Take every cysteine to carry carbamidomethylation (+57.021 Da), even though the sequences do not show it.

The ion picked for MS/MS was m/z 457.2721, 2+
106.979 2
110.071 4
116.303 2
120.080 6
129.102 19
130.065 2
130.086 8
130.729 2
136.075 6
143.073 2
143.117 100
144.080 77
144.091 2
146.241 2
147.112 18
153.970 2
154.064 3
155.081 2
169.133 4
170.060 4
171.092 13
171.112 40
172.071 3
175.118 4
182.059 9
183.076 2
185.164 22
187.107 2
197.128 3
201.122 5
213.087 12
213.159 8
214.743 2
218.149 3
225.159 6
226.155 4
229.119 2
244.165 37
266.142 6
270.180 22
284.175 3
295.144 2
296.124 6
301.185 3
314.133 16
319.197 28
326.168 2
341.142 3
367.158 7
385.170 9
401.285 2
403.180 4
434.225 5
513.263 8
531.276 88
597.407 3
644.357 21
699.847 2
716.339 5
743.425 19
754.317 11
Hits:
#1 GIVLPDTAK (99%)
Mods: none | Formula: C41H72N10O13 | Theoretical neutral mass: 912.5280 Da | Mass error: +1.8 ppm | Bond coverage: 7 of 8
Peak annotations:
a2: 143.117
y5: 531.276
b2: 171.112
y3: 319.197
internal IV-CO: 185.164
b3: 270.180
y6: 644.357
y7: 743.425
y1-H2O: 129.102
y1: 147.112
internal PDT: 314.133
internal PD: 213.087
internal PDTA: 385.170
y1-NH3: 130.086
y5-H2O: 513.263
internal IV: 213.159
y5++: 266.142
internal PDT-H2O: 296.124
y2-NH3: 201.122
y4: 434.225
y3-H2O: 301.185
y2: 218.149
internal LPD: 326.168

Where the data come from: The digest was prepared with trypsin. MS/MS acquired on Q Exactive. Peaks come from MaxQuant's processed lists, in which most multiply charged fragments are given as 1+.